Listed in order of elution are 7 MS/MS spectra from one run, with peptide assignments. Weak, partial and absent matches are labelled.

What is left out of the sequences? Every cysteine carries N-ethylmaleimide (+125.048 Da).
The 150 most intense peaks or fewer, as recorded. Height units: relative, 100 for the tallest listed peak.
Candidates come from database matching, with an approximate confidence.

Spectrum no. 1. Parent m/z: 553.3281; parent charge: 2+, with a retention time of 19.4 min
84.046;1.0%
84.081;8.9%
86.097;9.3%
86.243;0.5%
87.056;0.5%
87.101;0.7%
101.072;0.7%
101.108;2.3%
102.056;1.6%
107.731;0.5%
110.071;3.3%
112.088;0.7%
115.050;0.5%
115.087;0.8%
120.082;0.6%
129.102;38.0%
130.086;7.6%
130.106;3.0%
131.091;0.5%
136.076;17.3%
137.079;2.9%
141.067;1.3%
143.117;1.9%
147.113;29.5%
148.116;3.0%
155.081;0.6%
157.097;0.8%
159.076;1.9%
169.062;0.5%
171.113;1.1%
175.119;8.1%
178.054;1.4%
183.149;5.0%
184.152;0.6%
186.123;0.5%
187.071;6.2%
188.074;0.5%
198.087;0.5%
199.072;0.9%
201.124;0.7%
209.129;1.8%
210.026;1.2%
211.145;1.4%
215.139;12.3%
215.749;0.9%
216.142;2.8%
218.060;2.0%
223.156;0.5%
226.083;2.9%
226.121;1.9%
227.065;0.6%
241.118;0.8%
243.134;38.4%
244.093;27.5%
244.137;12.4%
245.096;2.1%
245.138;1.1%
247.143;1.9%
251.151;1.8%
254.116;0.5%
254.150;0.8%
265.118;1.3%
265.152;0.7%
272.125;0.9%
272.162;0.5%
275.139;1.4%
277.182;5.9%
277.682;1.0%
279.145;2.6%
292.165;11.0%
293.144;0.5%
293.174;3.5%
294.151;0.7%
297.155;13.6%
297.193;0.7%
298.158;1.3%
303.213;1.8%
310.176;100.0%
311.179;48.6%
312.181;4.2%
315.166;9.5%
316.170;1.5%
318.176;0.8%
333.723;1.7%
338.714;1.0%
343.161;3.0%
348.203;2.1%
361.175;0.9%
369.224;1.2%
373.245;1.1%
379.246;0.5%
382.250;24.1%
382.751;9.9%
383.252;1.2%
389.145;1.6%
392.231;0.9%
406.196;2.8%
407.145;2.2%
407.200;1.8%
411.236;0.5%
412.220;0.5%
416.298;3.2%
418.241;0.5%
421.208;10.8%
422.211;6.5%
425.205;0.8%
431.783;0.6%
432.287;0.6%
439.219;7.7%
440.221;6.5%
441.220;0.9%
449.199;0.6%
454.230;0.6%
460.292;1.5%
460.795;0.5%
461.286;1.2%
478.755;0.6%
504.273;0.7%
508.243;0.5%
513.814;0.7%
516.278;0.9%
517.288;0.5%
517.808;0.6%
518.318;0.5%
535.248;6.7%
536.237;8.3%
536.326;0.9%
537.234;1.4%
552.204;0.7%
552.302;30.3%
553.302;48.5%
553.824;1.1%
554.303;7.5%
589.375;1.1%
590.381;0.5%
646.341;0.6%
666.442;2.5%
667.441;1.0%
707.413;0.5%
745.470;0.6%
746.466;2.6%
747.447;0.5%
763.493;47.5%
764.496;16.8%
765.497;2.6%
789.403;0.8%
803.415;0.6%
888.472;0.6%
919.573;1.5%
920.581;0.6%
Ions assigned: 175.12 (y1 +R) | 303.21 (y2 +K) | 416.30 (y3 +L) | 666.44 (y5 +IH) | 333.72 (y5²⁺) | 763.49 (y6 +P) | 382.25 (y6²⁺) | 431.78 (y7²⁺ +V) | 460.29 (y8²⁺ +G) | 517.81 (y9²⁺ +D) | 187.07 (b2 +AD) | 244.09 (b3 +G) | 343.16 (b4 +V) | 536.33 (y4-NH3) | 746.47 (y6-NH3) | 169.06 (b2-H2O) | 226.08 (b3-H2O) | 159.08 (a2) | 315.17 (a4) | 254.15 (internal GVP) | 272.13 (internal DGV) | 348.20 (internal PIH) | 379.25 (internal HLK) | 461.29 (internal PIHL) | 84.08 (immonium K-NH3) | 86.10 (immonium L/I) | 101.11 (immonium K) | 110.07 (immonium H) | 112.09 (immonium R-NH3) | 87.10 (immonium L/I isotope) | 188.07 (b2 isotope) | 245.10 (b3 isotope) | 316.17 (a4 isotope) | 382.75 (y6²⁺ isotope) | 383.25 (y6²⁺ 2nd isotope) | 460.80 (y8²⁺ isotope) | 667.44 (y5 isotope) | 764.50 (y6 isotope) | 765.50 (y6 2nd isotope)
Candidates, best first:
  ADGVPIHLKR [99%]
PTMs: none
Chemical formula: C49H84N16O13
Monoisotopic mass: 1104.6404 Da
Error: +1.1 ppm
Share of listed intensity explained: 27%
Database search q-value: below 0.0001
Order taken from the database: I6-H7

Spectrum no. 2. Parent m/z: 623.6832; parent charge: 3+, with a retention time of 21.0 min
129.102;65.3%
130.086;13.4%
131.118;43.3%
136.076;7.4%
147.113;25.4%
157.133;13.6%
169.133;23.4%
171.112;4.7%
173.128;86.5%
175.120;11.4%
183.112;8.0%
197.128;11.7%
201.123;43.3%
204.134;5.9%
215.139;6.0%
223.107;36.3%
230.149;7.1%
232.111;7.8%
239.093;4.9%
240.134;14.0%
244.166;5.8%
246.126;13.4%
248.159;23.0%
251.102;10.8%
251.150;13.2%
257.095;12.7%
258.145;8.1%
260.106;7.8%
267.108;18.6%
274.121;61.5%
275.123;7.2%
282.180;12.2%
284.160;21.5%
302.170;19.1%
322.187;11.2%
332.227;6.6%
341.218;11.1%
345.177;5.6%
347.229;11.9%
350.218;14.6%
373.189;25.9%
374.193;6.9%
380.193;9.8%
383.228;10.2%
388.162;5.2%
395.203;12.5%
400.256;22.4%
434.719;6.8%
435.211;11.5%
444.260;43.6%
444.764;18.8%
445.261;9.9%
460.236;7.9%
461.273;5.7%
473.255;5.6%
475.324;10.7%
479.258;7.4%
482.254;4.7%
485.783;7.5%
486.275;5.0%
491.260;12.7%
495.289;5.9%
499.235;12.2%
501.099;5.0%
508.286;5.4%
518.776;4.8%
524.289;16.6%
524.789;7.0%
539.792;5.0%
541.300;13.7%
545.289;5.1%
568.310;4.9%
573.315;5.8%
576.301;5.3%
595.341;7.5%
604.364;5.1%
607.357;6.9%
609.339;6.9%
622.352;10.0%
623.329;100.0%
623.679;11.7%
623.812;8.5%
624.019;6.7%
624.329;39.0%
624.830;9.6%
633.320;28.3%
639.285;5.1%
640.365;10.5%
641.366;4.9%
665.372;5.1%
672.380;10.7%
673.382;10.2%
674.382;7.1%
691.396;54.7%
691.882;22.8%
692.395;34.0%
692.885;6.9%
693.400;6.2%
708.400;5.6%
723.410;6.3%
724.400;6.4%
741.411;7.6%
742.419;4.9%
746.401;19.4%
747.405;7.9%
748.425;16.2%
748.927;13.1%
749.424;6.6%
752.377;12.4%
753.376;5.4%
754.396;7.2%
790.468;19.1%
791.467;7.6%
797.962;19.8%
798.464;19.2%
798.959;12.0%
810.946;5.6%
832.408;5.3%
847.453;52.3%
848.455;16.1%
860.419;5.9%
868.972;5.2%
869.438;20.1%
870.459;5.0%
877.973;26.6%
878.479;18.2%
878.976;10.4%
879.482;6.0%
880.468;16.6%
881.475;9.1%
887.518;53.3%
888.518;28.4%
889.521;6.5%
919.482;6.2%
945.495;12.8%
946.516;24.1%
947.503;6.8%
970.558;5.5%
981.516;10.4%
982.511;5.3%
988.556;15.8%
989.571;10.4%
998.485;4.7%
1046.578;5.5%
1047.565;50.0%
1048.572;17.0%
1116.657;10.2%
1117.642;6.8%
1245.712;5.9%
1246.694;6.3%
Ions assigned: 147.11 (y1 +K) | 332.23 (y3 +GK) | 479.26 (y4 +M[Oxidation]) | 240.13 (y4²⁺) | 665.37 (y6 +VS) | 880.47 (y9 +GAS) | 251.15 (b2 +HL) | 350.22 (b3 +V) | 508.29 (b5 +SA) | 607.36 (b6 +V) | 708.40 (b7 +T) | 495.29 (b10²⁺ +ALP) | 1046.58 (b11 +G) | 1117.64 (b12 +A) | 129.10 (y1-H2O) | 130.09 (y1-NH3) | 672.38 (y14-H2O²⁺) | 623.68 (precursor³⁺) | 624.02 (precursor³⁺ isotope) | 881.48 (y9 isotope)
Candidates, best first:
  HLVSAVTALPGASVSM[Oxidation]GKK [90%]
PTMs: oxidation on M16
Chemical formula: C81H141N23O25S
Monoisotopic mass: 1868.0190 Da
Error: +4.7 ppm
Share of listed intensity explained: 12%
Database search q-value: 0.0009
Order taken from the database: H1-L2, S4-A5, A8-P10, V14-S15, G17-K18
Looks chimeric with: TVTVTLGDEKGK, charge 2, m/z 624.34; its peaks: 201.12 (b2) | 204.13 (y2) | 302.17 (b3) | 461.27 (y4) | 576.30 (y5) | 633.32 (y6) | 746.40 (y7) | 847.45 (y8) | 946.52 (y9) | 1047.57 (y10)

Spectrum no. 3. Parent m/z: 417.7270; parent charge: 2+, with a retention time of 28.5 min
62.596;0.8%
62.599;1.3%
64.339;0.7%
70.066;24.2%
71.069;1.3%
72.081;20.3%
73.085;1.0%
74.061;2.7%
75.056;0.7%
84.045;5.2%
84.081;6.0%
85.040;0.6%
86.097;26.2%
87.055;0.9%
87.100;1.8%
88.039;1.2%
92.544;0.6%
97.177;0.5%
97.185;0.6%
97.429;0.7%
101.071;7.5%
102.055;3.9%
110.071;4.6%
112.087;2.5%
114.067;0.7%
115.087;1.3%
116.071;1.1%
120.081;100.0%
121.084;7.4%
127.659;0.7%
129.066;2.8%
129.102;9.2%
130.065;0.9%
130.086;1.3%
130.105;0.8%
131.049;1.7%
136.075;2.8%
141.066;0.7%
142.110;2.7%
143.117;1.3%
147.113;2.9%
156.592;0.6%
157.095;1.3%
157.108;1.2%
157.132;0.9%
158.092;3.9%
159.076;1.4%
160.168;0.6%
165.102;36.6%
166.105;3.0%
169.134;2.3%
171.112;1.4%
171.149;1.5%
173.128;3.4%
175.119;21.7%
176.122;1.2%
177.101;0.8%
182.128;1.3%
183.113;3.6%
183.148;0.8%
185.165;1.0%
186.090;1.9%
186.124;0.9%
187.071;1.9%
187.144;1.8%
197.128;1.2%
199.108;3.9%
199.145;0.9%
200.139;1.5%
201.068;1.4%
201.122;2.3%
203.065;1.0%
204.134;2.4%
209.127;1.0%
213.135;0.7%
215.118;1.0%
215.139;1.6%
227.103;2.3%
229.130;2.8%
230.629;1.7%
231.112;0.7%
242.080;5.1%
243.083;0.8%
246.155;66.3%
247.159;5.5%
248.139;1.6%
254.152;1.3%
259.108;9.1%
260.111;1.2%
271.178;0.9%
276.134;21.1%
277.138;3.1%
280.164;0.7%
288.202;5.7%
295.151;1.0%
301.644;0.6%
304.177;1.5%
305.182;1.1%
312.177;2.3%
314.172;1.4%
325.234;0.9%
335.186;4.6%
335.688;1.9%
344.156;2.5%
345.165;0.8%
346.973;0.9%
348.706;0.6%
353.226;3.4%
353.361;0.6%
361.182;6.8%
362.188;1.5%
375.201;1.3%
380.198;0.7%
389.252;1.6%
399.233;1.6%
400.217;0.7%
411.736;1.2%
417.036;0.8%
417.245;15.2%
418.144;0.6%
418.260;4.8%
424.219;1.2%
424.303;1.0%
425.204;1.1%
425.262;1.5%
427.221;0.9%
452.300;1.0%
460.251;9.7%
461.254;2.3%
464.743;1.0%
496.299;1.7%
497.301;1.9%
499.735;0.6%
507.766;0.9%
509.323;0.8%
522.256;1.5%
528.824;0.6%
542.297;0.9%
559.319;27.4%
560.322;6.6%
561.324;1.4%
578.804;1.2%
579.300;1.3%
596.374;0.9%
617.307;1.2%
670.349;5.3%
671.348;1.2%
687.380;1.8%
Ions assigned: 175.12 (y1 +R) | 246.16 (y2 +A) | 361.18 (y3 +D) | 460.25 (y4 +V) | 230.63 (y4²⁺) | 559.32 (y5 +V) | 280.16 (y5²⁺) | 687.38 (y6 +Q) | 276.13 (b2 +FQ) | 375.20 (b3 +V) | 157.11 (y1-H2O) | 158.09 (y1-NH3) | 229.13 (y2-NH3) | 344.16 (y3-NH3) | 542.30 (y5-NH3) | 670.35 (y6-NH3) | 335.19 (y6-H2O²⁺) | 259.11 (b2-NH3) | 248.14 (a2) | 159.08 (internal DA-CO) | 171.15 (internal VV-CO) | 187.07 (internal DA) | 199.15 (internal VV) | 314.17 (internal VVD) | 72.08 (immonium V) | 84.05 (immonium Q-NH3) | 88.04 (immonium D) | 101.07 (immonium Q) | 112.09 (immonium R-NH3) | 120.08 (immonium F) | 73.09 (immonium V isotope) | 121.08 (immonium F isotope) | 176.12 (y1 isotope) | 247.16 (y2 isotope) | 260.11 (b2-NH3 isotope) | 277.14 (b2 isotope) | 335.69 (y6-H2O²⁺ isotope) | 362.19 (y3 isotope) | 461.25 (y4 isotope) | 560.32 (y5 isotope) | 561.32 (y5 2nd isotope) | 671.35 (y6-NH3 isotope)
Candidates, best first:
  FQVVDAR [99%]
PTMs: none
Chemical formula: C37H59N11O11
Monoisotopic mass: 833.4396 Da
Error: -0.1 ppm
Share of listed intensity explained: 58%
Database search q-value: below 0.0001
Order taken from the database: none

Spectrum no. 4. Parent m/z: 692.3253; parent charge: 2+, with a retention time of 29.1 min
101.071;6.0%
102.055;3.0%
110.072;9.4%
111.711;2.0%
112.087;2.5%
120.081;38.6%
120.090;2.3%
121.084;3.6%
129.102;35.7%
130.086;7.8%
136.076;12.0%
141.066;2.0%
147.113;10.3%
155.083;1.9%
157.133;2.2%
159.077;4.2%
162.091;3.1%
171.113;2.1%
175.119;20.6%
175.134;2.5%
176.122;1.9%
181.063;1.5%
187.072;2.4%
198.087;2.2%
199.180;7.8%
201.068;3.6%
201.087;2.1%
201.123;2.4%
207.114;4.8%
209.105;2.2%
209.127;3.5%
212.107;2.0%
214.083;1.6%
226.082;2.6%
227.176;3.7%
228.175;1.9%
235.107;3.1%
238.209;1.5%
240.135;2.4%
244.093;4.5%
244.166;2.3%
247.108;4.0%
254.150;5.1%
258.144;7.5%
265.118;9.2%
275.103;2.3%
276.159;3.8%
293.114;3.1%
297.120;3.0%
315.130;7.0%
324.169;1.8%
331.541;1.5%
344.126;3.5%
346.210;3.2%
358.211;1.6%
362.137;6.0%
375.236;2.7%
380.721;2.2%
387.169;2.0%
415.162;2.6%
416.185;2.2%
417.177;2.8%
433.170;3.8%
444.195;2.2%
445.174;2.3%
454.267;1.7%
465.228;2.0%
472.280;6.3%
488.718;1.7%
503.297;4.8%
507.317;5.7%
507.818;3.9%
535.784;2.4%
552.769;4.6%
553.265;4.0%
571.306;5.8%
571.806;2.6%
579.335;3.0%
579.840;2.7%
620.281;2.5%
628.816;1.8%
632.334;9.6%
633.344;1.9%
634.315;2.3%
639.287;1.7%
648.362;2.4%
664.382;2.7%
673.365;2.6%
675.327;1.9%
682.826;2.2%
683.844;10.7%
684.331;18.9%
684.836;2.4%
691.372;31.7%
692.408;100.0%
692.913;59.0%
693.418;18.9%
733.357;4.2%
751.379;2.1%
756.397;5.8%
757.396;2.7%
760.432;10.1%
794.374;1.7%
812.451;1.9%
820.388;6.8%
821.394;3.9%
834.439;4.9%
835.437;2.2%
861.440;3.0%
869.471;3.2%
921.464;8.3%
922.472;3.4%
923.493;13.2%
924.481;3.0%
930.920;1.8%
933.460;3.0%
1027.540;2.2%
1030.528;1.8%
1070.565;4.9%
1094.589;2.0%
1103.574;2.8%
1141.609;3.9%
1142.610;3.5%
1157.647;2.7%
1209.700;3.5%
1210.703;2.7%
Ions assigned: 147.11 (y1 +K) | 276.16 (y2 +E) | 472.28 (y4 +PV) | 733.36 (y6 +NM[Oxidation]) | 820.39 (y7 +S) | 293.11 (b2 +EY) | 129.10 (y1-H2O) | 130.09 (y1-NH3) | 258.14 (y2-H2O) | 454.27 (y4-H2O) | 869.47 (y8-CH4SO) | 1027.54 (y10-CH4SO) | 275.10 (b2-H2O) | 362.14 (b3-H2O) | 433.17 (b4-H2O) | 102.06 (a1) | 265.12 (a2) | 136.08 (immonium Y) | 821.39 (y7 isotope)
Candidates, best first:
  EYSALSNM[Oxidation]PVEK [99%]
PTMs: oxidation on M8
Chemical formula: C59H94N14O22S
Monoisotopic mass: 1382.6388 Da
Error: -2.0 ppm
Share of listed intensity explained: 18%
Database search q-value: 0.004
Order taken from the database: E1-Y2, S3-L5, N7-M8, P9-V10

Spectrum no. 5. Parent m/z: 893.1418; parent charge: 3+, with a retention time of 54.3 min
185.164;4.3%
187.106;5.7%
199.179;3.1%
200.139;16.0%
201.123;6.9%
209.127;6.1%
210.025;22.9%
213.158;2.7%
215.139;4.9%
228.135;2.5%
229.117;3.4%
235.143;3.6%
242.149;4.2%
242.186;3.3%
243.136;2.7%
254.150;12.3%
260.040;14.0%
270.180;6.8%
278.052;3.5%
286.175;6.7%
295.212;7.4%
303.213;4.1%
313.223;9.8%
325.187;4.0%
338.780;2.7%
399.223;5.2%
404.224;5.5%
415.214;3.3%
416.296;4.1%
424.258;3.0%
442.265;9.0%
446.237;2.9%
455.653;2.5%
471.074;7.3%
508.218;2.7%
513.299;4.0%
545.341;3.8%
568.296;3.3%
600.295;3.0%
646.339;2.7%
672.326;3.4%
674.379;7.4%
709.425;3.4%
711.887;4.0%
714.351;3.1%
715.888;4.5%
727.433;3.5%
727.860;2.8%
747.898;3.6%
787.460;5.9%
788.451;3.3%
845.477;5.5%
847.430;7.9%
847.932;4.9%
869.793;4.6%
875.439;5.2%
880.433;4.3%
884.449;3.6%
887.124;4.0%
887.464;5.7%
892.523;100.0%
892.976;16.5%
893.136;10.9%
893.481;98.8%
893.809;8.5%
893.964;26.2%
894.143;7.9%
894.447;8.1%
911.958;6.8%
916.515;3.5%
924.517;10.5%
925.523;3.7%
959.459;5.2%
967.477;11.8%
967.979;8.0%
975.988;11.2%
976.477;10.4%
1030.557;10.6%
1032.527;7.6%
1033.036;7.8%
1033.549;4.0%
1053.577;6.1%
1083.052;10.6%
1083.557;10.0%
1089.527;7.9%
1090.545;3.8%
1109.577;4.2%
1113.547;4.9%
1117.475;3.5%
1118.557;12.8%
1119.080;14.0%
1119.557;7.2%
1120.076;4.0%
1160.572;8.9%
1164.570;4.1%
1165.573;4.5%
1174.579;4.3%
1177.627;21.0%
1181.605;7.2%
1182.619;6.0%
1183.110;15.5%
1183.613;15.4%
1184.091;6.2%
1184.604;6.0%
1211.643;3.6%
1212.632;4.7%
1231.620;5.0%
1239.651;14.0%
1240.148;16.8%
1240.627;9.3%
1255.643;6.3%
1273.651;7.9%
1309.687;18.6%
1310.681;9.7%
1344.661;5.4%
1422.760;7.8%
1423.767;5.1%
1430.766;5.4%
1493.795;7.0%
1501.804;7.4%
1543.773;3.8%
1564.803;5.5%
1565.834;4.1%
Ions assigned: 303.21 (y2 +KR) | 416.30 (y3 +L) | 545.34 (y4 +E) | 674.38 (y5 +E) | 787.46 (y6 +L) | 924.52 (y7 +H) | 1053.58 (y8 +E) | 1181.61 (y9 +Q) | 1309.69 (y10 +Q) | 1422.76 (y11 +I) | 711.89 (y11²⁺) | 1493.80 (y12 +A) | 1564.80 (y13 +A) | 847.43 (y14²⁺ +E) | 911.96 (y15²⁺ +E) | 975.99 (y16²⁺ +Q) | 1032.53 (y17²⁺ +L) | 1083.05 (y18²⁺ +T) | 1118.56 (y19²⁺ +A) | 1183.11 (y20²⁺ +E) | 1239.65 (y21²⁺ +L) | 200.14 (b2 +AK) | 313.22 (b3 +L) | 442.27 (b4 +E) | 513.30 (b5 +A) | 727.43 (b7 +TL) | 1255.64 (b12) | 1164.57 (y9-NH3) | 646.34 (y10-H2O²⁺) | 967.48 (y16-NH3²⁺) | 1109.58 (y19-H2O²⁺) | 1174.58 (y20-NH3²⁺) | 295.21 (b3-H2O) | 424.26 (b4-H2O) | 709.43 (b7-H2O) | 887.12 (precursor-H2O³⁺) | 893.14 (precursor³⁺) | 286.18 (internal ATL) | 415.21 (internal LEAT) | 847.93 (y14²⁺ isotope) | 887.46 (precursor-H2O³⁺ isotope) | 925.52 (y7 isotope) | 967.98 (y16-NH3²⁺ isotope) | 1033.04 (y17²⁺ isotope) | 1083.56 (y18²⁺ isotope) | 1165.57 (y9-NH3 isotope) | 1183.61 (y20²⁺ isotope) | 1240.15 (y21²⁺ isotope) | 1310.68 (y10 isotope) | 1423.77 (y11 isotope)
Candidates, best first:
  AKLEATLQEEAAIQQEHLEELKR [99%]
PTMs: none
Chemical formula: C115H193N33O40
Monoisotopic mass: 2676.4083 Da
Error: -1.7 ppm
Share of listed intensity explained: 37%
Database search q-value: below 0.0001
Order taken from the database: A1-K2, K22-R23

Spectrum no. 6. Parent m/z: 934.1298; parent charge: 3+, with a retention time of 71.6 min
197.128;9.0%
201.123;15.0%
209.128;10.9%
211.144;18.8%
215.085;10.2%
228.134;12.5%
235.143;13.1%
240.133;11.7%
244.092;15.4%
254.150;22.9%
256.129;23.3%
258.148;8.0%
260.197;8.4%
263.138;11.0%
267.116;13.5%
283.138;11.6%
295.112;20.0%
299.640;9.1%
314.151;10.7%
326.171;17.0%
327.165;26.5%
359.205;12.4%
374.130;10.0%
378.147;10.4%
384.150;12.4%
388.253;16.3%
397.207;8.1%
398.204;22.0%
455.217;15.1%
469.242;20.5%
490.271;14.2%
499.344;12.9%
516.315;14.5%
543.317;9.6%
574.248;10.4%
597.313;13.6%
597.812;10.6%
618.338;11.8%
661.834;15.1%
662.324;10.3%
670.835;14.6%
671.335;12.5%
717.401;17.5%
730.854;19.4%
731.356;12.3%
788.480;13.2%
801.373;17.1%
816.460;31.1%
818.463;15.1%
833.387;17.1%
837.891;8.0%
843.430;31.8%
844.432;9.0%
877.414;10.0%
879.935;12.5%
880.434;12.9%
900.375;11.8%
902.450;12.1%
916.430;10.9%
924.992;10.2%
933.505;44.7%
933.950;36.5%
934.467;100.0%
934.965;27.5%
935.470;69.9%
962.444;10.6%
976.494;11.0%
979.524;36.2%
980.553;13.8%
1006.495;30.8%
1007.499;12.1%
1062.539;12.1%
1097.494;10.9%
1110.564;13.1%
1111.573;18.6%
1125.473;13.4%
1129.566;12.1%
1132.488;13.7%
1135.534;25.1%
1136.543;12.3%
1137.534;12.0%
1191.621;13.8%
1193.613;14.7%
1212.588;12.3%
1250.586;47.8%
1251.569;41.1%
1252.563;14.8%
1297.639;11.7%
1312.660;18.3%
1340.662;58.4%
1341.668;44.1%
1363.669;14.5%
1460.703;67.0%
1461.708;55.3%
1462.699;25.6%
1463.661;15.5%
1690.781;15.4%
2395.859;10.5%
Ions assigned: 260.20 (y2 +LK) | 388.25 (y3 +Q) | 516.32 (y4 +Q) | 843.43 (y6 +CV) | 1006.50 (y7 +Y) | 1135.53 (y8 +E) | 1250.59 (y9 +D) | 1363.67 (y10 +I) | 1460.70 (y11 +P) | 730.85 (y11²⁺) | 1690.78 (y13 +TE) | 618.34 (b5) | 717.40 (b6 +V) | 359.21 (b6²⁺) | 816.46 (b7 +V) | 979.52 (b8 +Y) | 490.27 (b8²⁺) | 1110.56 (b9 +M) | 1340.66 (b11 +TE) | 670.84 (b11²⁺) | 1193.61 (b10-H2O) | 597.31 (b10-H2O²⁺) | 661.83 (b11-H2O²⁺) | 662.32 (b11-NH3²⁺) | 788.48 (a7) | 1312.66 (a11) | 211.14 (internal PI) | 228.13 (internal VQ) | 235.14 (internal VY-CO) | 263.14 (internal VY) | 267.12 (internal YM-CO) | 295.11 (internal YM) | 326.17 (internal PID) | 597.81 (b10-H2O²⁺ isotope) | 671.34 (b11²⁺ isotope) | 731.36 (y11²⁺ isotope) | 844.43 (y6 isotope) | 1007.50 (y7 isotope) | 1136.54 (y8 isotope) | 1341.67 (b11 isotope) | 1461.71 (y11 isotope) | 1462.70 (y11 2nd isotope)
Candidates, best first:
  KRGFEVVYMTEPIDEYCVQQLK [99%]
PTMs: only the fixed ones
Chemical formula: C126H194N30O38S2
Monoisotopic mass: 2799.3612 Da
Error: +2.3 ppm
Share of listed intensity explained: 47%
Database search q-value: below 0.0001
Order taken from the database: K1-E5, T10-E11, C17-V18, L21-K22

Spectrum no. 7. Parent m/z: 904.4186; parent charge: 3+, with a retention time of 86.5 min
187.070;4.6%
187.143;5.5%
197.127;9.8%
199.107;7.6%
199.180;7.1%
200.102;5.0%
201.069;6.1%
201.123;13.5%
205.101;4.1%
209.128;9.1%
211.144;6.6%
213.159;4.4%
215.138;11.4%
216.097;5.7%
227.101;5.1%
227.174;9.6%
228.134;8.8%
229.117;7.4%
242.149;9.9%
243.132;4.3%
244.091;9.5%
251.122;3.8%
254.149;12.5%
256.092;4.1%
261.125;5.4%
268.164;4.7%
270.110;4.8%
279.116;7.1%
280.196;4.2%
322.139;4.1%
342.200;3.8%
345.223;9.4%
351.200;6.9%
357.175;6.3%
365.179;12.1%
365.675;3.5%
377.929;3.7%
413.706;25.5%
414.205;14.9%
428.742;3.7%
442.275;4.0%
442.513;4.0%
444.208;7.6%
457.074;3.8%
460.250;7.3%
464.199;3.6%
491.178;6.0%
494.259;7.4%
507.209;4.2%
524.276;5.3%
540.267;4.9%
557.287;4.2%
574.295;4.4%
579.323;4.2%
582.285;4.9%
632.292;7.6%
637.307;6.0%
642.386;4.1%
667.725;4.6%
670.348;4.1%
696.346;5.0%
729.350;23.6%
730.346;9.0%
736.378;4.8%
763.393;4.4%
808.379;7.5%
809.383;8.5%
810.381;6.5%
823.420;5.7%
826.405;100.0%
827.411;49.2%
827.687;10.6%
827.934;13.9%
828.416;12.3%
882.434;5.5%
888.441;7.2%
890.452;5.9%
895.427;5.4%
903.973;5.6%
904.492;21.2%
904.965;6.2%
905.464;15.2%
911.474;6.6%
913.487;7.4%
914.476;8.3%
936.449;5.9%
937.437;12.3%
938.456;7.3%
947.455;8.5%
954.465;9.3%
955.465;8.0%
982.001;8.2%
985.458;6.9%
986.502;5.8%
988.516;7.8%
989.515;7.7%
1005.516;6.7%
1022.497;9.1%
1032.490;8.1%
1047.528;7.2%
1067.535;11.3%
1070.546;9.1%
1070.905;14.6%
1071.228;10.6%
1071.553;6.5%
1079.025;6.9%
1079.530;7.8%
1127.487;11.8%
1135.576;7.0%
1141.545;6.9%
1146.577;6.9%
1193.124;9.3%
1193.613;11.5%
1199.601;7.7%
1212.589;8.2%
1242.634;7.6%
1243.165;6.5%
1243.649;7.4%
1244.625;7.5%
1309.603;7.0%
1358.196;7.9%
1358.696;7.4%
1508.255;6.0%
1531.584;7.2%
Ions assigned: 345.22 (y3 +VAR) | 460.25 (y4 +D) | 632.29 (y6 +GD) | 729.35 (y7 +P) | 365.18 (y7²⁺) | 826.41 (y8 +P) | 413.71 (y8²⁺) | 954.47 (y9 +Q) | 1067.54 (y10 +L) | 279.12 (b2 +MF) | 637.31 (b6) | 1127.49 (b10) | 809.38 (y8-NH3) | 936.45 (y9-H2O) | 937.44 (y9-NH3) | 251.12 (a2) | 270.11 (internal PGD) | 342.20 (internal IDL) | 491.18 (internal DLM[Oxidation]D) | 414.21 (y8²⁺ isotope) | 730.35 (y7 isotope) | 810.38 (y8-NH3 isotope) | 827.41 (y8 isotope) | 828.42 (y8 2nd isotope) | 955.47 (y9 isotope)
Candidates, best first:
  MFTSGIDLM[Oxidation]DMASDILQPPGDDVAR [60%]
  MFTSGIDLMDM[Oxidation]ASDILQPPGDDVAR [30%]
The peaks do not settle the modification site.

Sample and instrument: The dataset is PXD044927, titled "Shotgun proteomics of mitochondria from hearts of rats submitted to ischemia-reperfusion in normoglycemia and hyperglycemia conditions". Origin (species): Rattus norvegicus. Experimental condition: material: cardiac mitochondria; treatment: ex vivo ischemia-reperfusion; medium: hyperglycemic Krebs-Henseleit buffer. Peptides were produced with trypsin as the protease. Instrument: Q Exactive HF.